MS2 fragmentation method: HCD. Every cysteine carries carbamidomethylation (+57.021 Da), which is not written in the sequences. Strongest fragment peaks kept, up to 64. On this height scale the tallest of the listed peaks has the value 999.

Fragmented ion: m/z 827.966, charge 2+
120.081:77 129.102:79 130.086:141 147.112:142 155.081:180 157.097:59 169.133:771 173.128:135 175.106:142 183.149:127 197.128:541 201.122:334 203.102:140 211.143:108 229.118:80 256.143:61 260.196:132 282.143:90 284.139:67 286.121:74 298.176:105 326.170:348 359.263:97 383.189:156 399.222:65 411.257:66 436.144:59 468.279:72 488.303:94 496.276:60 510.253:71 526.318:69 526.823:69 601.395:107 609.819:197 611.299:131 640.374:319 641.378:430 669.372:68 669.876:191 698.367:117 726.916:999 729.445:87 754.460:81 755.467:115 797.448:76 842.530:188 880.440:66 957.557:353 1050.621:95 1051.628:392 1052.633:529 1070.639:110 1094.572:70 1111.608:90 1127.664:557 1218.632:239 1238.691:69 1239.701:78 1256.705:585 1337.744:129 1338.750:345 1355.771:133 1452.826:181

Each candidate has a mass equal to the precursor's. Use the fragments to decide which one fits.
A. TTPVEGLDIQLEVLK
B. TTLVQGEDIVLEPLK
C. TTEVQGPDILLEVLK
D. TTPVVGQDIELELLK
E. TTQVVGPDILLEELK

It's A: TTPVEGLDIQLEVLK. Match counts for b and y ions: 16 for A, 5 for B, 8 for C, 8 for D and 5 for E.

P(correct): 0.99
Matched peaks: y13^2+ at 726.92; internal PV-28 at 169.13; y11 at 1256.71; y10 at 1127.66; internal PV at 197.13; y9-18 at 1052.63; y8 at 957.56; internal PVE at 326.17; y12-17 at 1338.75; internal VE-28 at 201.12; y12-17^2+ at 669.88; y7 at 842.53; y13 at 1452.83; internal PVEG at 383.19; a2 at 175.11; y1 at 147.11; y1-17 at 130.09; b2 at 203.10; y12 at 1355.77; y2 at 260.20; internal PVEGLD at 611.30; b7 at 698.37; y9 at 1070.64; internal TPV at 298.18; y3 at 359.26; y4 at 488.30; b3-18 at 282.14; y6 at 729.45; internal VE at 229.12; y1-18 at 129.10; y11-18 M+1 at 1239.70; b5-18 at 510.25; y11-18 at 1238.69; y9-18^2+ at 526.82; b4 at 399.22; internal PVEGL at 496.28